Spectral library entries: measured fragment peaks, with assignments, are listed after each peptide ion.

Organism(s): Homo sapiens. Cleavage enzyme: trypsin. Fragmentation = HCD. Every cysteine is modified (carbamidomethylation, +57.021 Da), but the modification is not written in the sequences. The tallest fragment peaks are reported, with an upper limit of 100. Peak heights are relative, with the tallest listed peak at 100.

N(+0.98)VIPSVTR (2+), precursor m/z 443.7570
mass_to_charge:157.135 ab:1
mass_to_charge:175.120 ab:3 annotation:y1
mass_to_charge:186.126 ab:2
mass_to_charge:187.109 ab:24 annotation:a2
mass_to_charge:214.120 ab:2
mass_to_charge:215.104 ab:26 annotation:b2
mass_to_charge:259.143 ab:2 annotation:y2-NH3
mass_to_charge:280.165 ab:21 annotation:y5^2
mass_to_charge:283.167 ab:6
mass_to_charge:284.164 ab:1 annotation:internal PSV
mass_to_charge:328.189 ab:2 annotation:b3
mass_to_charge:336.709 ab:2 annotation:y6^2
mass_to_charge:359.031 ab:9
mass_to_charge:375.238 ab:2 annotation:y3
mass_to_charge:462.270 ab:8 annotation:y4
mass_to_charge:541.312 ab:3 annotation:y5-H2O
mass_to_charge:542.302 ab:4 annotation:y5-NH3
mass_to_charge:559.324 ab:100 annotation:y5
mass_to_charge:672.409 ab:14 annotation:y6
mass_to_charge:686.349 ab:2
mass_to_charge:703.387 ab:2
Estimated confidence: almost certain, 99%

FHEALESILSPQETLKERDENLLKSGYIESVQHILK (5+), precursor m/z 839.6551
mass_to_charge:110.072 ab:19 annotation:imm(H)
mass_to_charge:129.103 ab:24 annotation:y1-H2O
mass_to_charge:136.077 ab:9 annotation:imm(Y)
mass_to_charge:147.114 ab:13 annotation:y1
mass_to_charge:173.130 ab:11 annotation:internal SI-CO
mass_to_charge:201.125 ab:11 annotation:internal SI
mass_to_charge:217.138 ab:25
mass_to_charge:226.120 ab:11 annotation:internal PQ
mass_to_charge:233.133 ab:16
mass_to_charge:243.136 ab:12 annotation:internal LE
mass_to_charge:245.134 ab:17
mass_to_charge:257.142 ab:12 annotation:a2
mass_to_charge:260.199 ab:18 annotation:y2
mass_to_charge:261.128 ab:9
mass_to_charge:268.110 ab:19
mass_to_charge:285.137 ab:80 annotation:b2
mass_to_charge:355.164 ab:8 annotation:internal PQE
mass_to_charge:373.284 ab:9 annotation:y3
mass_to_charge:398.688 ab:9 annotation:b7-H2O^2
mass_to_charge:407.695 ab:9 annotation:b7^2
mass_to_charge:414.180 ab:37 annotation:b3
mass_to_charge:450.237 ab:11
mass_to_charge:455.230 ab:21 annotation:b8-H2O^2
mass_to_charge:464.235 ab:11 annotation:b8^2
mass_to_charge:476.740 ab:9
mass_to_charge:485.216 ab:19 annotation:b4
mass_to_charge:510.343 ab:15 annotation:y4
mass_to_charge:520.778 ab:9 annotation:b9^2
mass_to_charge:564.294 ab:15 annotation:b10^2
mass_to_charge:598.302 ab:28 annotation:b5
mass_to_charge:638.404 ab:15 annotation:y5
mass_to_charge:727.350 ab:38 annotation:b6
mass_to_charge:737.473 ab:10 annotation:y6
mass_to_charge:751.430 ab:9 annotation:y13^2
mass_to_charge:763.665 ab:11
mass_to_charge:767.674 ab:64
mass_to_charge:767.923 ab:100
mass_to_charge:768.172 ab:92
mass_to_charge:783.913 ab:17
mass_to_charge:789.434 ab:27
mass_to_charge:789.681 ab:52
mass_to_charge:789.930 ab:44
mass_to_charge:790.422 ab:13
mass_to_charge:796.367 ab:50 annotation:b7-H2O
mass_to_charge:810.440 ab:12
mass_to_charge:810.639 ab:9
mass_to_charge:814.378 ab:70 annotation:b7
mass_to_charge:817.706 ab:11
mass_to_charge:817.954 ab:24
mass_to_charge:818.203 ab:13
mass_to_charge:818.444 ab:14
mass_to_charge:824.506 ab:26 annotation:y7
mass_to_charge:833.048 ab:8
mass_to_charge:836.253 ab:12 annotation:prec-NH3^5
mass_to_charge:836.451 ab:17 annotation:prec-NH3^5 M+1
mass_to_charge:836.657 ab:18 annotation:prec-NH3^5 M+2
mass_to_charge:847.966 ab:11
mass_to_charge:891.481 ab:16
mass_to_charge:899.143 ab:9
mass_to_charge:899.469 ab:20 annotation:a8
mass_to_charge:905.165 ab:9
mass_to_charge:909.453 ab:63 annotation:b8-H2O
mass_to_charge:927.464 ab:61 annotation:b8
mass_to_charge:928.756 ab:9
mass_to_charge:948.193 ab:15 annotation:y24^3
mass_to_charge:950.969 ab:11
mass_to_charge:953.549 ab:41 annotation:y8
mass_to_charge:959.976 ab:11
mass_to_charge:965.841 ab:10
mass_to_charge:974.528 ab:14
mass_to_charge:978.531 ab:13
mass_to_charge:978.794 ab:13
mass_to_charge:979.019 ab:14
mass_to_charge:985.527 ab:10
mass_to_charge:986.554 ab:8
mass_to_charge:990.877 ab:11 annotation:y25^3
mass_to_charge:1003.869 ab:11
mass_to_charge:1007.510 ab:8
mass_to_charge:1016.511 ab:9
mass_to_charge:1017.553 ab:17
mass_to_charge:1023.227 ab:100 annotation:y26^3
mass_to_charge:1036.078 ab:10
mass_to_charge:1040.549 ab:28 annotation:b9
mass_to_charge:1052.237 ab:69 annotation:y27^3
mass_to_charge:1058.570 ab:8
mass_to_charge:1066.635 ab:17 annotation:y9
mass_to_charge:1072.031 ab:11
mass_to_charge:1079.593 ab:9
mass_to_charge:1081.036 ab:12
mass_to_charge:1084.924 ab:8
mass_to_charge:1089.935 ab:30 annotation:y28^3
mass_to_charge:1109.574 ab:12 annotation:b10-H2O
mass_to_charge:1127.588 ab:21 annotation:b10
mass_to_charge:1128.582 ab:29 annotation:b10 M+1
mass_to_charge:1137.574 ab:22
mass_to_charge:1156.638 ab:12 annotation:y30^3
mass_to_charge:1199.990 ab:8
mass_to_charge:1286.710 ab:11 annotation:y11
mass_to_charge:1287.732 ab:8
mass_to_charge:1373.751 ab:21 annotation:y12
Estimated confidence: almost certain, 99%

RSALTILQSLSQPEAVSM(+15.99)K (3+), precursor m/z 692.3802
mass_to_charge:120.081 ab:7
mass_to_charge:129.103 ab:5 annotation:y1-H2O
mass_to_charge:136.076 ab:24
mass_to_charge:141.066 ab:4 annotation:internal SA-H2O
mass_to_charge:155.025 ab:3
mass_to_charge:156.077 ab:4
mass_to_charge:158.093 ab:7 annotation:b3^2
mass_to_charge:159.077 ab:3 annotation:internal SA
mass_to_charge:169.098 ab:5
mass_to_charge:173.129 ab:4 annotation:internal SL-CO
mass_to_charge:175.119 ab:7
mass_to_charge:186.088 ab:5
mass_to_charge:186.125 ab:6
mass_to_charge:186.846 ab:3
mass_to_charge:187.145 ab:3
mass_to_charge:193.446 ab:5
mass_to_charge:201.122 ab:5 annotation:internal SL
mass_to_charge:214.119 ab:8
mass_to_charge:216.099 ab:7 annotation:internal QS
mass_to_charge:226.118 ab:9 annotation:internal QP
mass_to_charge:242.149 ab:18 annotation:internal LQ
mass_to_charge:249.160 ab:27
mass_to_charge:268.164 ab:4
mass_to_charge:277.152 ab:7
mass_to_charge:284.561 ab:4
mass_to_charge:297.194 ab:4
mass_to_charge:298.142 ab:5
mass_to_charge:311.173 ab:4
mass_to_charge:321.920 ab:4
mass_to_charge:378.241 ab:5 annotation:b7^2
mass_to_charge:378.746 ab:7
mass_to_charge:381.179 ab:30 annotation:y3
mass_to_charge:389.196 ab:21 annotation:y7^2
mass_to_charge:397.207 ab:5 annotation:internal PEAV
mass_to_charge:428.262 ab:6 annotation:b4
mass_to_charge:476.783 ab:23 annotation:b9-H2O^2
mass_to_charge:480.245 ab:8 annotation:y4
mass_to_charge:485.790 ab:7 annotation:b9^2
mass_to_charge:486.801 ab:5
mass_to_charge:498.533 ab:5
mass_to_charge:529.309 ab:22 annotation:b5
mass_to_charge:533.324 ab:7 annotation:b10-H2O^2
mass_to_charge:542.250 ab:28
mass_to_charge:551.280 ab:7 annotation:y5
mass_to_charge:553.295 ab:9
mass_to_charge:578.342 ab:7
mass_to_charge:585.845 ab:9 annotation:b11^2
mass_to_charge:642.394 ab:57 annotation:b6
mass_to_charge:668.323 ab:7
mass_to_charge:669.321 ab:9
mass_to_charge:713.380 ab:26 annotation:y7-CH4SO
mass_to_charge:755.476 ab:53 annotation:b7
mass_to_charge:777.378 ab:100 annotation:y7
mass_to_charge:781.405 ab:34
mass_to_charge:823.424 ab:8
mass_to_charge:839.502 ab:7
mass_to_charge:880.461 ab:9
mass_to_charge:881.465 ab:10
mass_to_charge:883.532 ab:31 annotation:b8
mass_to_charge:928.464 ab:8
mass_to_charge:951.513 ab:11
mass_to_charge:952.558 ab:31 annotation:b9-H2O
mass_to_charge:970.567 ab:20 annotation:b9
mass_to_charge:992.469 ab:37 annotation:y9
mass_to_charge:1083.485 ab:31
mass_to_charge:1105.581 ab:28
mass_to_charge:1106.593 ab:30
mass_to_charge:1229.560 ab:7
mass_to_charge:1298.738 ab:9 annotation:b12
mass_to_charge:1648.487 ab:7
Estimated confidence: almost certain, 99%

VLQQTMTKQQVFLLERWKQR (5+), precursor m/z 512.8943
mass_to_charge:120.082 ab:27 annotation:imm(F)
mass_to_charge:129.067 ab:4
mass_to_charge:129.103 ab:15
mass_to_charge:131.119 ab:4
mass_to_charge:136.077 ab:9
mass_to_charge:142.069 ab:3
mass_to_charge:146.093 ab:3
mass_to_charge:175.120 ab:9 annotation:y1
mass_to_charge:185.166 ab:30 annotation:a2
mass_to_charge:187.091 ab:10
mass_to_charge:205.101 ab:3 annotation:internal TM-CO
mass_to_charge:212.104 ab:3
mass_to_charge:213.161 ab:12 annotation:b2
mass_to_charge:230.151 ab:6 annotation:internal TK
mass_to_charge:233.097 ab:4 annotation:internal TM
mass_to_charge:233.166 ab:5
mass_to_charge:239.115 ab:3
mass_to_charge:240.099 ab:6
mass_to_charge:242.152 ab:6 annotation:internal LQ
mass_to_charge:249.161 ab:17
mass_to_charge:257.126 ab:7 annotation:internal QQ
mass_to_charge:262.666 ab:2
mass_to_charge:277.156 ab:6
mass_to_charge:323.094 ab:4
mass_to_charge:341.148 ab:5
mass_to_charge:341.220 ab:6 annotation:b3
mass_to_charge:348.168 ab:15
mass_to_charge:351.090 ab:13
mass_to_charge:358.210 ab:3 annotation:internal TKQ
mass_to_charge:359.207 ab:4
mass_to_charge:376.895 ab:3 annotation:y8^3
mass_to_charge:387.232 ab:6 annotation:y5^2
mass_to_charge:405.703 ab:3
mass_to_charge:406.199 ab:4
mass_to_charge:423.715 ab:2
mass_to_charge:425.919 ab:6 annotation:y9^3
mass_to_charge:450.158 ab:3
mass_to_charge:451.753 ab:8 annotation:y6^2
mass_to_charge:463.195 ab:6
mass_to_charge:469.277 ab:4 annotation:b4
mass_to_charge:474.274 ab:2
mass_to_charge:479.234 ab:3
mass_to_charge:499.787 ab:4 annotation:y7-NH3^2
mass_to_charge:506.276 ab:8
mass_to_charge:508.297 ab:43 annotation:y7^2
mass_to_charge:529.790 ab:6 annotation:b9^2
mass_to_charge:538.305 ab:7
mass_to_charge:538.974 ab:3
mass_to_charge:551.309 ab:3
mass_to_charge:551.558 ab:2
mass_to_charge:552.314 ab:5 annotation:b5-H2O
mass_to_charge:556.325 ab:6 annotation:y8-NH3^2
mass_to_charge:564.839 ab:73 annotation:y8^2
mass_to_charge:570.331 ab:8 annotation:b5
mass_to_charge:571.324 ab:3
mass_to_charge:574.809 ab:3
mass_to_charge:576.282 ab:12
mass_to_charge:578.824 ab:4
mass_to_charge:579.068 ab:9
mass_to_charge:579.319 ab:12
mass_to_charge:583.323 ab:15
mass_to_charge:583.574 ab:20
mass_to_charge:583.825 ab:21
mass_to_charge:585.319 ab:3 annotation:internal LERW
mass_to_charge:587.013 ab:6 annotation:y13^3
mass_to_charge:587.345 ab:9 annotation:y13^3 M+1
mass_to_charge:593.820 ab:7 annotation:b10^2
mass_to_charge:607.335 ab:3
mass_to_charge:615.021 ab:5
mass_to_charge:617.348 ab:3
mass_to_charge:619.360 ab:7
mass_to_charge:620.696 ab:13 annotation:y14^3
mass_to_charge:621.029 ab:19 annotation:y14^3 M+1
mass_to_charge:629.866 ab:6 annotation:y9-NH3^2
mass_to_charge:638.374 ab:100 annotation:y9^2
mass_to_charge:658.706 ab:3
mass_to_charge:664.375 ab:9 annotation:y15^3
mass_to_charge:675.350 ab:26
mass_to_charge:687.908 ab:17 annotation:y10^2
mass_to_charge:692.384 ab:4
mass_to_charge:698.058 ab:12 annotation:y16^3
mass_to_charge:718.359 ab:3
mass_to_charge:729.067 ab:5
mass_to_charge:734.747 ab:5
mass_to_charge:735.072 ab:11
mass_to_charge:740.745 ab:4 annotation:y17^3
mass_to_charge:743.427 ab:4 annotation:y11-NH3^2
mass_to_charge:748.405 ab:20
mass_to_charge:751.939 ab:16 annotation:y11^2
mass_to_charge:752.438 ab:17 annotation:y11^2 M+1
mass_to_charge:771.751 ab:3
mass_to_charge:777.750 ab:4
mass_to_charge:798.949 ab:4
mass_to_charge:807.454 ab:6 annotation:y12-NH3^2
mass_to_charge:815.968 ab:29 annotation:y12^2
mass_to_charge:846.419 ab:4
mass_to_charge:880.016 ab:4 annotation:y13^2
mass_to_charge:912.350 ab:13
mass_to_charge:930.536 ab:9 annotation:y14^2
mass_to_charge:1058.577 ab:3 annotation:b9
Estimated confidence: almost certain, 99%